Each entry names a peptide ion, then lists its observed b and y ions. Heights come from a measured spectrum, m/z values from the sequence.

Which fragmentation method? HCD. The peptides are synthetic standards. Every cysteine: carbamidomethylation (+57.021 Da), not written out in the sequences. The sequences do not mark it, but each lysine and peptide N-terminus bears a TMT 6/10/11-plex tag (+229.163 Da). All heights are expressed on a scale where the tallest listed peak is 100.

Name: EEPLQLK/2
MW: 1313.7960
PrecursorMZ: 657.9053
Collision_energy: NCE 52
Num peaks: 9
359.213 100 b1
376.276 36 y1
488.255 46 b2
489.360 14 y2
585.308 22 b3
617.418 5 y3
698.392 7 b4
730.502 1 y4
826.451 2 b5

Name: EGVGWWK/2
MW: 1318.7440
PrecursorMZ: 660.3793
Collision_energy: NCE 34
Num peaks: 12
359.213 77 b1
376.276 100 y1
416.234 50 b2
515.303 61 b3
562.355 80 y2
572.324 45 b4
748.434 19 y3
758.403 41 b5
805.456 58 y4
904.524 8 y5
944.483 17 b6
961.546 39 y6

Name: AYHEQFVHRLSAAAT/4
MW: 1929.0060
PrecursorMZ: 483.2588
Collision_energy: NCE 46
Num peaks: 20
120.066 68 y1
191.103 5 y2
301.168 42 b3(2+)
301.207 60 b1
365.690 33 b4(2+)
429.719 38 b5(2+)
463.264 4 y9(2+)
464.271 100 b2
466.581 9 b9(3+)
503.253 9 b6(2+)
533.293 2 y6
552.787 2 b7(2+)
601.330 25 b3
621.317 3 b8(2+)
699.367 3 b9(2+)
730.372 12 b4
799.425 3 b11(2+)
858.431 3 b5
1005.499 3 b6
1104.568 2 b7

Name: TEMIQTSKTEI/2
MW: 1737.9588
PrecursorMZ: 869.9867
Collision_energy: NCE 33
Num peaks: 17
331.218 28 b1
460.260 50 b2
591.301 42 b3
689.394 47 b8(2+)
704.385 40 b4
719.450 14 y4
739.918 36 b9(2+)
804.439 100 b10(2+)
806.482 28 y5
832.444 27 b5
907.530 33 y6
933.491 12 b6
1020.523 11 b7
1035.588 32 y7
1148.672 22 y8
1279.713 18 y9
1408.755 13 y10

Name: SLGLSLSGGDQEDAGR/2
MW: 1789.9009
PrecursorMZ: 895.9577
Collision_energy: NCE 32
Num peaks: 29
175.119 16 y1
232.140 5 y2
303.178 100 y3
317.202 37 b1
418.204 16 y4
430.286 26 b2
487.308 30 b3
547.247 4 y5
600.392 33 b4
675.306 66 y6
687.424 30 b5
790.333 2 y7
800.508 21 b6
847.354 5 y8
904.375 12 y9
944.561 5 b8
991.408 21 y10
1001.583 5 b9
1104.492 10 y11
1116.610 35 b10
1191.524 22 y12
1244.668 3 b11
1304.608 6 y13
1361.629 19 y14
1373.711 5 b12
1474.713 10 y15
1488.738 19 b13
1559.775 2 b14
1616.797 5 b15

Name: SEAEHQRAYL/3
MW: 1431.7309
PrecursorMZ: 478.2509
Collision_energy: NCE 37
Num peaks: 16
132.102 22 y1
295.165 8 y2
317.202 12 b1
392.195 22 b5(2+)
394.214 32 y6(2+)
446.245 79 b2
456.225 10 b6(2+)
517.282 76 b3
522.303 20 y4
534.275 43 b7(2+)
569.794 25 b8(2+)
646.325 100 b4
650.362 75 y5
783.383 9 b5
787.421 32 y6
916.464 4 y7

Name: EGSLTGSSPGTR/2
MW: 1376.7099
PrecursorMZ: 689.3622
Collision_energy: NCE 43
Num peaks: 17
175.119 100 y1
276.167 9 y2
333.188 3 y3
359.213 49 b1
416.234 32 b2
430.241 53 y4
503.266 92 b3
517.273 14 y5
616.350 48 b4
661.326 17 y7
717.398 24 b5
762.374 9 y8
774.419 29 b6
861.452 18 b7
948.484 5 b8
962.490 4 y10
1019.512 19 y11

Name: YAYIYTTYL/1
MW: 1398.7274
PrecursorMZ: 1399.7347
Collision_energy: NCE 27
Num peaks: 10
295.165 1 y2
393.234 15 b1
464.271 25 b2
627.334 62 b3
660.324 1 y5
740.418 100 b4
903.481 69 b5
1004.529 49 b6
1105.577 38 b7
1268.640 20 b8

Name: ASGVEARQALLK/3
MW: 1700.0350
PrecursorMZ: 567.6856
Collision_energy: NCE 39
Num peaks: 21
301.207 17 b1
376.276 51 y1
388.239 6 b2
445.261 15 b3
450.759 30 b7(2+)
479.324 2 y6(2+)
489.360 43 y2
514.843 100 y7(2+)
544.329 35 b4
550.307 7 b9(2+)
579.364 2 y8(2+)
602.444 25 y3
606.849 12 b10(2+)
628.898 2 y9(2+)
657.409 7 y10(2+)
663.391 11 b11(2+)
673.372 59 b5
673.481 19 y4
700.925 19 y11(2+)
744.409 12 b6
801.540 15 y5

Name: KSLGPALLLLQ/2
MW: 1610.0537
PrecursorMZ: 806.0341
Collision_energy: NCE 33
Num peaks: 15
147.076 9 y1
260.160 10 y2
373.245 2 y3
506.831 9 b6(2+)
563.373 42 b7(2+)
587.428 1 b1
619.915 100 b8(2+)
676.458 91 b9(2+)
733.000 22 b10(2+)
787.544 2 b3
844.566 1 b4
1012.656 2 b6
1125.740 3 b7
1238.824 5 b8
1351.908 4 b9

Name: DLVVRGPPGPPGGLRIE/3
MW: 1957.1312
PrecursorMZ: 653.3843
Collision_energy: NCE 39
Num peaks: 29
148.060 12 y1
261.145 18 y2
345.197 58 b1
371.216 13 y7(2+)
406.763 44 b5(2+)
417.246 6 y3
419.743 25 y8(2+)
435.274 17 b6(2+)
458.281 51 b2
483.800 14 b7(2+)
545.306 26 y11(2+)
557.350 100 b3
560.837 93 b9(2+)
587.351 7 y5
609.364 12 b10(2+)
644.373 11 y6
656.418 48 b4
686.401 18 b12(2+)
701.402 14 y14(2+)
714.912 64 b13(2+)
741.425 46 y7
750.936 19 y15(2+)
771.454 26 b14(2+)
807.478 69 y16(2+)
838.478 41 y8
895.500 34 y9
992.552 65 y10
1089.605 25 y11
1146.627 43 y12